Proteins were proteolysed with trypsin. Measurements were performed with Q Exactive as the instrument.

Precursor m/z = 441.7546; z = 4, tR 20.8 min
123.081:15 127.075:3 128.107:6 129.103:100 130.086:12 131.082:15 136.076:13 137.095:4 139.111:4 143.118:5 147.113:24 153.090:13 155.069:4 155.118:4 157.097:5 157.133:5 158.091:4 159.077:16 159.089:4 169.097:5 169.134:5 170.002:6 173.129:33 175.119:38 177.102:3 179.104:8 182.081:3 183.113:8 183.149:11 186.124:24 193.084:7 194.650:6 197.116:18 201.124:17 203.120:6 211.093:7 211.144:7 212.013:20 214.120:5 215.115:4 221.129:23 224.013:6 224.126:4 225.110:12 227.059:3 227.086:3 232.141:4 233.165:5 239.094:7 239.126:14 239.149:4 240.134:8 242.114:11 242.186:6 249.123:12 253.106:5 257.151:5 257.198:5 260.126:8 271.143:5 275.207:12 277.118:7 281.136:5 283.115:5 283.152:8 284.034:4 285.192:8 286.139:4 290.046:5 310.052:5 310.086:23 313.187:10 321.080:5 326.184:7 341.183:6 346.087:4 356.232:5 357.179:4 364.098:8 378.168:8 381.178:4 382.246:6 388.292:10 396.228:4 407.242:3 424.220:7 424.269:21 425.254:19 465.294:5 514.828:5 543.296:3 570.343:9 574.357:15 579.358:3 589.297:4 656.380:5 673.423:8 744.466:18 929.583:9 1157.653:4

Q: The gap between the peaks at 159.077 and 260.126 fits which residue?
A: The gap amounts to 101.049; the matching residue is threonine (T) at residue mass 101.048.

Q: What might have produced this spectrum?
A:
1. TGTVTFEVGKAVGEIKK: secure

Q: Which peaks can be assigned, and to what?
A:
- 129.103: y1-H2O
- 130.086: y1-NH3
- 131.082: a2
- 147.113: y1
- 159.077: b2
- 194.650: y3++
- 242.114: b3-H2O
- 257.198: y2-H2O
- 260.126: b3
- 275.207: y2
- 285.192: int. VGK
- 286.139: int. EVG
- 341.183: b4-H2O
- 356.232: int. VGKA
- 357.179: int. AVGE
- 378.168: int. TFE
- 388.292: y3
- 465.294: y9++
- 514.828: y10++
- 570.343: y11-H2O++
- 574.357: y5
- 589.297: b6-H2O
- 673.423: y6
- 744.466: y7
- 929.583: y9

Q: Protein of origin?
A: Large ribosomal subunit protein uL1 (rplA, A0A0K2G9K8), residues 138 to 154.

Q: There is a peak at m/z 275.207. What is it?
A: The ion observed at m/z 275.207 is y2. It represents the last 2 residues (KK), charge 1+.

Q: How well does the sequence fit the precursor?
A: m/z (calc) = 441.7530; error = +3.6 ppm.

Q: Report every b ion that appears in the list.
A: b2 and b3.